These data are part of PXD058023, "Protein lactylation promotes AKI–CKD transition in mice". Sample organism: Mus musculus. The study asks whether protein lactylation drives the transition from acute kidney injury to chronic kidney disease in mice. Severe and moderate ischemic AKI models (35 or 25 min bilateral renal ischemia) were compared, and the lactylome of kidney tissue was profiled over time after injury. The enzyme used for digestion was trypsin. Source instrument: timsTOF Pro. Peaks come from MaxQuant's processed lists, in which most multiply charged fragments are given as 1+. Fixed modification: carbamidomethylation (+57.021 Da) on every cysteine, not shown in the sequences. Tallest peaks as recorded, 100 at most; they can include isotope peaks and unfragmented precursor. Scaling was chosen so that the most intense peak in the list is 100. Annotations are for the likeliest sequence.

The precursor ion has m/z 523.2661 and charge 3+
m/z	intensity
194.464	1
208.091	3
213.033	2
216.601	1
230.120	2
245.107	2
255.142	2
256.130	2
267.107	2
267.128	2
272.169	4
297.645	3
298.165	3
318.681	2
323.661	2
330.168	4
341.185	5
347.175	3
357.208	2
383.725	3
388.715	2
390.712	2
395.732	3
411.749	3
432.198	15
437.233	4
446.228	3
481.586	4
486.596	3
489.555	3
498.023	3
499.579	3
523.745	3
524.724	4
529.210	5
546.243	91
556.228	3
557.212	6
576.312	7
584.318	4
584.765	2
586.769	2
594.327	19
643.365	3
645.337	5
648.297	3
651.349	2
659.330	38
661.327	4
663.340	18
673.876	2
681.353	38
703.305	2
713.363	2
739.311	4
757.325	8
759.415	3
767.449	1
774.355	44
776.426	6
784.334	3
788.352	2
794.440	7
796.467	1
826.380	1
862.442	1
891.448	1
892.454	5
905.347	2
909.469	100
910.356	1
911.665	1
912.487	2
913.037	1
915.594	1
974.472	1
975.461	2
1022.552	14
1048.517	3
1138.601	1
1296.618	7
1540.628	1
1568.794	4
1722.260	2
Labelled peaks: [(208.091, "y3-NH3(2+)"), (216.601, "y3(2+)"), (255.142, "y2-NH3"), (267.107, "b2"), (272.169, "y2"), (330.168, "y5(2+)"), (341.185, "b5(2+)"), (388.715, "b6-H2O(2+)"), (432.198, "y3"), (446.228, "b7-H2O(2+)"), (529.210, "y4-NH3"), (546.243, "y4"), (576.312, "b4-H2O"), (594.327, "b4"), (651.349, "y10(2+)"), (659.330, "y5"), (663.340, "b5-H2O"), (681.353, "b5"), (757.325, "y6-NH3"), (774.355, "y6"), (776.426, "b6-H2O"), (794.440, "b6"), (891.448, "b7-H2O"), (892.454, "b7-NH3"), (909.469, "b7"), (974.472, "y8"), (1022.552, "b8"), (1296.618, "b10")]
Putative peptide: EHLK(+86.04)SLDINCPR
How sure: 0.90
Alternative assignments: -
PTMs: hydroxyisobutyrylation on K4; Chemical formula: C66H110N20O22S; Matched intensity: 77%; Backbone bonds with an ion: 8 of 11; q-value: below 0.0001; Protein: Cytochrome P450 2E1 (Cyp2e1, Q05421); Position in protein: 252-263